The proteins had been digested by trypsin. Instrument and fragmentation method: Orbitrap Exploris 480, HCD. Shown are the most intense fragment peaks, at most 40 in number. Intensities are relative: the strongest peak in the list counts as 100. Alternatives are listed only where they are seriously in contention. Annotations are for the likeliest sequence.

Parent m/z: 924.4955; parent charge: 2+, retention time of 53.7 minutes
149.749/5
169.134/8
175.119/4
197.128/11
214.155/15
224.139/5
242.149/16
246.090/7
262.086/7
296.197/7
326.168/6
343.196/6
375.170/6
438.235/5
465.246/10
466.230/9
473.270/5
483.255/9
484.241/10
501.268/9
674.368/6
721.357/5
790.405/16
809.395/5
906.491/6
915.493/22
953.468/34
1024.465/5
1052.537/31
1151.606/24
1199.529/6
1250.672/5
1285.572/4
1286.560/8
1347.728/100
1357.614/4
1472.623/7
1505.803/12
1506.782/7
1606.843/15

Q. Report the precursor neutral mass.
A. From (m/z − 1.00728) × 2 we get 1846.976 Da.

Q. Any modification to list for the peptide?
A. No reportable modification.

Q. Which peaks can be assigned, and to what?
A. {"175.119": "y1", "790.405": "y7", "953.468": "y8", "1052.537": "y9", "1151.606": "y10", "1250.672": "y11", "1347.728": "y12", "674.368": "y12²⁺", "1505.803": "y14", "1606.843": "y15", "242.149": "b2", "343.196": "b3", "501.268": "b5", "224.139": "b2-H2O", "326.168": "b3-NH3", "483.255": "b5-H2O", "484.241": "b5-NH3", "214.155": "a2", "473.270": "a5", "915.493": "precursor-H2O²⁺", "169.134": "PV-CO internal", "197.128": "PV internal", "296.197": "PVV internal"}

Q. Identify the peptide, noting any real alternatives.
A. QLTGTPVVVYGQTEVTR (99%)

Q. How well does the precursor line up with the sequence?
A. theoretical_mz=924.4967; error=-1.3 ppm.

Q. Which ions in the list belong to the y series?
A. y1, y7, y8, y9, y10, y11, y12, y14 and y15.

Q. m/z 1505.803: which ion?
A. The annotation at m/z 1505.803 is y14, which stands for the last 14 residues (GTPVVVYGQTEVTR), charge 1+.

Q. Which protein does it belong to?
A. 4-hydroxybenzoate 3-monooxygenase (Pden_3490, A1B7R6), residues 90 to 106.